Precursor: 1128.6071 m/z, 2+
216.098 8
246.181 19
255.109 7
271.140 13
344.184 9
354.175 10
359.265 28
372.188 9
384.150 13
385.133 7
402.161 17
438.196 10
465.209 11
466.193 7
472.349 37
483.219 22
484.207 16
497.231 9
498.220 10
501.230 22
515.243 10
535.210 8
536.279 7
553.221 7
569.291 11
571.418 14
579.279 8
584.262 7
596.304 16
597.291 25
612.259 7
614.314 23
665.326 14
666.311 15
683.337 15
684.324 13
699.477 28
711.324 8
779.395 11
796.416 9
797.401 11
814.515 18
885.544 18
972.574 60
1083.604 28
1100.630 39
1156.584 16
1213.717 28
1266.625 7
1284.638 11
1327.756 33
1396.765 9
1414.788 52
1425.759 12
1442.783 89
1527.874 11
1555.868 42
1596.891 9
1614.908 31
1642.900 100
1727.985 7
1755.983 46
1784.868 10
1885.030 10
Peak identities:
- y2 +VK, 246.181
- y3 +L, 359.265
- y4 +L, 472.349
- y5 +V, 571.418
- y6 +Q, 699.477
- y8 +AD, 885.544
- y9 +S, 972.574
- y10 +Q, 1100.630
- y11 +L, 1213.717
- y12 +N, 1327.756
- y13 +S(fo), 1442.783
- y14 +I, 1555.868
- y15 +S, 1642.900
- y16 +L, 1755.983
- y17 +E, 1885.030
- b3 +VGN, 271.140
- b4 +T, 372.188
- b5 +E, 501.230
- b6 +L, 614.314
- b11, 1156.584
- b12 +Q, 1284.638
- b17, 1784.868
- y10-NH3, 1083.604
- y13-NH3, 1425.759
- b4-H2O, 354.175
- b5-H2O, 483.219
- b5-NH3, 484.207
- b6-H2O, 596.304
- b6-NH3, 597.291
- b7-H2O, 683.337
- b7-NH3, 684.324
- b8-H2O, 796.416
- b8-NH3, 797.401
- b12-H2O, 1266.625
- int. NT, 216.098
- int. TEL, 344.184
- int. GNTE, 402.161
Matches: {"VGNTELSIS(fo)NLQSADQVLLVK": "90%"}
PTMs: formylation on S9
Formula: C97H166N26O35
Error: -0.6 ppm
Bond coverage: 16 of 20
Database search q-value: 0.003
From protein: T9SS sorting signal type C domain-containing protein (SAMN05444388_1341, A0A1M5WDX0)
Position in protein: 426-446
Precursor neutral mass: 2255.200 Da
Residues the ladder does not order: V1-N3, A14-D15, V20-K21

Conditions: The sample under study is from Flavobacterium johnsoniae. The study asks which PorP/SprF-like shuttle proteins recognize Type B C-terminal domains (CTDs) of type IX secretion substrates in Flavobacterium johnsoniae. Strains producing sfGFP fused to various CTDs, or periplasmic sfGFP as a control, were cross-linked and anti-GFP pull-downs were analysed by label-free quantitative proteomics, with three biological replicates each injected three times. Sample conditions: strain: CJ1827 (streptomycin-resistant derivative of ATCC 17061); material: cell lysate; medium: Casitone Yeast Extract (CYE); extract: anti-GFP co-immunoprecipitation after DSSO cross-linking. Proteins were proteolysed with trypsin. The instrument in this experiment was Q Exactive Plus. These are deconvoluted peaks, so an ion of higher charge, the precursor included, can appear at its 1+ m/z.